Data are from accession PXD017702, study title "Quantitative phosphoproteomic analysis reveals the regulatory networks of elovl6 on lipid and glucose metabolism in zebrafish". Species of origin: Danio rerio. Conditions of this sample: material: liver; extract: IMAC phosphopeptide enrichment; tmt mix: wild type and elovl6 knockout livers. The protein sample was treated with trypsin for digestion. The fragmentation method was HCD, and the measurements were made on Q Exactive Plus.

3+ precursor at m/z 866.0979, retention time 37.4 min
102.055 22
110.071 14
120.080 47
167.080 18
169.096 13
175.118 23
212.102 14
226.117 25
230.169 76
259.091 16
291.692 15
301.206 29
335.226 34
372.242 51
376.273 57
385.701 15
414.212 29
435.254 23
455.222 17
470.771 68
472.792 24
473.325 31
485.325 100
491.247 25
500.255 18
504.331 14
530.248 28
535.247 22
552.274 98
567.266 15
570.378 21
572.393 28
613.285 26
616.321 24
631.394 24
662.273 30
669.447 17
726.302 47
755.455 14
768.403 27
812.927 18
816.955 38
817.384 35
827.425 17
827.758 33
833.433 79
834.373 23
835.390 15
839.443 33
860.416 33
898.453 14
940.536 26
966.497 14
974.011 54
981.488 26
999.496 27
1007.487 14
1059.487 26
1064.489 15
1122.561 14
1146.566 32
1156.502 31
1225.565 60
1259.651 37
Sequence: (+229.16)-AAIPPPVFEDSDRPRS(+79.97)PPGPAN - moderate, 80%
Observed mass: 2595.272 Da
Peak assignments: 455.222: y5, 552.274: y6, 301.206: b1, 372.242: b2, 485.325: b3, 812.927: b13(2+), 535.247: y6-NH3, 1007.487: y19-H3PO4(2+), 974.011: b16-H3PO4(2+), 833.433: parent-H3PO4(3+), 860.416: parent-NH3(3+), 226.117: int. GPA, 102.055: imm. E, 120.080: imm. F, 230.169: intact tag